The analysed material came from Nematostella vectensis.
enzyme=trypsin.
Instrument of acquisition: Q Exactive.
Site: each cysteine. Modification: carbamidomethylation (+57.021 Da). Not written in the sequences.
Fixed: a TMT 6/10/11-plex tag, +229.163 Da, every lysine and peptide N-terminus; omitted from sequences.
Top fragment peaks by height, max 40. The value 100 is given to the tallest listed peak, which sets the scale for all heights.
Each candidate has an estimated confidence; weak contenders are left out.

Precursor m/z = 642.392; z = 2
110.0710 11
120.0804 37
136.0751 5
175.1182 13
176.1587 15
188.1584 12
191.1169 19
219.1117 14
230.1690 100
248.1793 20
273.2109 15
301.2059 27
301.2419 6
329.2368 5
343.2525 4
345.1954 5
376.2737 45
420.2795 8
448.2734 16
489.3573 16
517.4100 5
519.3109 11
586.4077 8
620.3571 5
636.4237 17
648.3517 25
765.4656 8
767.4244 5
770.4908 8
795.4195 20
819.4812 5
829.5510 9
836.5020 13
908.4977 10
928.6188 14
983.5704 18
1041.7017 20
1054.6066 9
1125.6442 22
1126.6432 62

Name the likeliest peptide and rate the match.
- AFAEFLK - very high, 99%

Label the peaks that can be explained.
230.1690: tag ion
376.2737: y1
120.0804: imm(F)
301.2059: b1
648.3517: b4
795.4195: b5
191.1169: FA-28 internal
983.5704: y6
636.4237: y3
448.2734: b2
489.3573: y2
273.2109: a1
219.1117: FA internal
836.5020: y5
519.3109: b3
908.4977: b6
420.2795: a2
765.4656: y4
767.4244: a5
620.3571: a4
819.4812: y5-17

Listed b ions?
b1, b2, b3, b4, b5 and b6.